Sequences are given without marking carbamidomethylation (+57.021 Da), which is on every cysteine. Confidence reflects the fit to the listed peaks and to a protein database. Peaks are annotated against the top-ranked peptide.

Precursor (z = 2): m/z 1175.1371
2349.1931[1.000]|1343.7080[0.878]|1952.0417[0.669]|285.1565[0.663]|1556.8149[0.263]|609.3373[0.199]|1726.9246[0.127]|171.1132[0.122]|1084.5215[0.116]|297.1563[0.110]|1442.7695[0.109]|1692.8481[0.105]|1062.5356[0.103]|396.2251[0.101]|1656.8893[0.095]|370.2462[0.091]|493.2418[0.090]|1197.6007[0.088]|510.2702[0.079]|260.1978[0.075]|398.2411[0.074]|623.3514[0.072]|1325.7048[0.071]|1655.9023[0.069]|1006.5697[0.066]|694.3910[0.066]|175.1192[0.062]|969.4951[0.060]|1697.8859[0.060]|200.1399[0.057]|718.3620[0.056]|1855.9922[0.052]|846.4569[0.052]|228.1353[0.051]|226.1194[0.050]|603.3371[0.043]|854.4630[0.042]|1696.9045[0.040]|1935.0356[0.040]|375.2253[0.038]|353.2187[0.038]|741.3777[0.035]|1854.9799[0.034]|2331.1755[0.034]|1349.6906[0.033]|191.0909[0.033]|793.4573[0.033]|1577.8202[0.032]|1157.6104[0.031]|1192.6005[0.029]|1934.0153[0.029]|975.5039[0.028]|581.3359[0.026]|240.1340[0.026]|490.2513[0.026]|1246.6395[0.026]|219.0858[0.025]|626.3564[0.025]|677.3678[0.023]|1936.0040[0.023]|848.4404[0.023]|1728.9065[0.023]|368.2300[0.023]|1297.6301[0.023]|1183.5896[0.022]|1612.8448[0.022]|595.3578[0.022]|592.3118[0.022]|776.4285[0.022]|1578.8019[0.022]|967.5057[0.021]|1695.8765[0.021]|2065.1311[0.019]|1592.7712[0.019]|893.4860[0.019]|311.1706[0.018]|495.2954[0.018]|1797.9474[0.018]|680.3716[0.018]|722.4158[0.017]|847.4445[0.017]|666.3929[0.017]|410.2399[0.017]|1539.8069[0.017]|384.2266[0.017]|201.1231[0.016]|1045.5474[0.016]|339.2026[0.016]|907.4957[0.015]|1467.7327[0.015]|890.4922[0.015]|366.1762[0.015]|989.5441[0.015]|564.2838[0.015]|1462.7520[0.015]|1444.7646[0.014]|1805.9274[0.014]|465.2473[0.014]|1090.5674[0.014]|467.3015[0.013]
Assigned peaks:
y2 +LK	260.1978
y3 +D	375.2253
y4 +D	490.2513
y5 +I	603.3371
y6 +D	718.3620
y7 +K	846.4569
y8 +E	975.5039
y9 +S	1062.5356
y12 +PAL	1343.7080
y13 +V	1442.7695
y14 +N	1556.8149
y15 +V	1655.9023
y16 +A	1726.9246
y17 +A	1797.9474
y18 +G	1854.9799
y19 +P	1952.0417
y20 +L	2065.1311
b2 +GI	171.1132
b3 +N	285.1565
b4 +L	398.2411
b5 +P	495.2954
b7 +GA	623.3514
b8 +A	694.3910
b9 +V	793.4573
b10 +N	907.4957
b11 +V	1006.5697
b21 2+	1045.5474
y12-H2O	1325.7048
y14-NH3	1539.8069
y19-H2O	1934.0153
y19-H2O 2+	967.5057
b8-NH3	677.3678
b9-NH3	776.4285
b11-NH3	989.5441
a4	370.2462
a5	467.3015
a7	595.3578
a8	666.3929
int IN-CO	200.1399
int LS	201.1231
int PGA	226.1194
int IN	228.1353
int PGAA	297.1563
int NVP	311.1706
int LPGA	339.2026
int AVNV	384.2266
int PGAAV	396.2251
int VNVP	410.2399
int PGAAVN	510.2702
int PALSEK	626.3564
y18 iso1	1855.9922
Proposed sequence: GINLPGAAVNVPALSEKDIDDLK
Confidence: secure
Chemical formula: C103H173N27O35
Calculated mass: 2348.2587 Da
Mass error: +0.4 ppm
Share of listed intensity explained: 63%
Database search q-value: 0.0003
Organism: Streptomyces rimosus
Precursor neutral mass: 2348.260 Da

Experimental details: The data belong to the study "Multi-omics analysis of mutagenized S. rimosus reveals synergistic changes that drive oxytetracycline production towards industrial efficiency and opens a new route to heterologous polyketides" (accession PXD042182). Sample source (organism): Streptomyces rimosus subsp. rimosus. Recorded for this sample: material: cells. Digestion: trypsin. Mass spectrometer: Q Exactive HF. Multiply charged fragments may be listed at their singly charged m/z, since the data were charge-deconvoluted.